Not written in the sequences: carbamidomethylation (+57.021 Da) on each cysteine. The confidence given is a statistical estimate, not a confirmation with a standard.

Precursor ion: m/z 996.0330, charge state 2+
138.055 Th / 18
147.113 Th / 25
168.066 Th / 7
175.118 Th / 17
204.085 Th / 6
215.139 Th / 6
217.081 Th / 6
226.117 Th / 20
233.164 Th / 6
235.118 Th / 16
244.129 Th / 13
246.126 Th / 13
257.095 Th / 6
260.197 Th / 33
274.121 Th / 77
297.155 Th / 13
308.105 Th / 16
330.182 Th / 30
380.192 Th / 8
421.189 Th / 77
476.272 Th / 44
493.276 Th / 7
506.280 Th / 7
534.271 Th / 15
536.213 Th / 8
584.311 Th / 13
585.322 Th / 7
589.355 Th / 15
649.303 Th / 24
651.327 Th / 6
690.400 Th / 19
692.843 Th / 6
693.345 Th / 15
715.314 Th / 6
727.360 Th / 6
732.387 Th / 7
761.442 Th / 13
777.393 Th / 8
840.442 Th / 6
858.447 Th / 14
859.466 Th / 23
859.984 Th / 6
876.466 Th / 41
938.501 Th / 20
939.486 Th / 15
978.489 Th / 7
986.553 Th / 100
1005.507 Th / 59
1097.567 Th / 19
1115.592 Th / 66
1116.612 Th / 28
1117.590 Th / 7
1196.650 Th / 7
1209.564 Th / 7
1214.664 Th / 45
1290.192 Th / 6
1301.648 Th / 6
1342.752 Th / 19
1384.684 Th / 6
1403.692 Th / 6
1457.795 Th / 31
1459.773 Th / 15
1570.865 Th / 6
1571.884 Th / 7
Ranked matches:
* LCFLDKVEPQATISEIK	confident
Elemental formula: C89H147N21O28S | Calculated mass: 1990.0445 Da | Explained intensity: 77% | Cleavages seen: 14 of 16 | Source protein: Very-long-chain enoyl-CoA reductase (Tecr, Q9CY27) | Protein positions: 17-33 | Measured neutral mass: 1990.051 Da
Marked peaks:
147.11 y1
260.20 y2
476.27 y4
589.36 y5
690.40 y6
761.44 y7
986.55 y9
1115.59 y10
1214.66 y11
1342.75 y12
1457.80 y13
1570.87 y14
859.47 y15 2+
939.49 y16 2+
274.12 b2
421.19 b3
534.27 b4
649.30 b5
777.39 b6
876.47 b7
1005.51 b8
1301.65 b11
651.33 b11 2+
1097.57 y10-H2O
1196.65 y11-H2O
858.45 b7-H2O
1384.68 b12-H2O
692.84 b12-H2O 2+
693.35 b12-NH3 2+
246.13 a2
506.28 a4
215.14 internal-TI
217.08 internal-SE
226.12 internal-PQ
244.13 internal-DK
297.16 internal-PQA
308.11 internal-CF
536.21 internal-CFLD

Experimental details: Derived from Mus musculus. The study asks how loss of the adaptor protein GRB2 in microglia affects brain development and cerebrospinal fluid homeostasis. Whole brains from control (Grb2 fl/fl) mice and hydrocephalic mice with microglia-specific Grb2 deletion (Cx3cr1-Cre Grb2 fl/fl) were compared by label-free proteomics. Digestion was done with trypsin. Instrument and fragmentation method: Q Exactive Plus, HCD.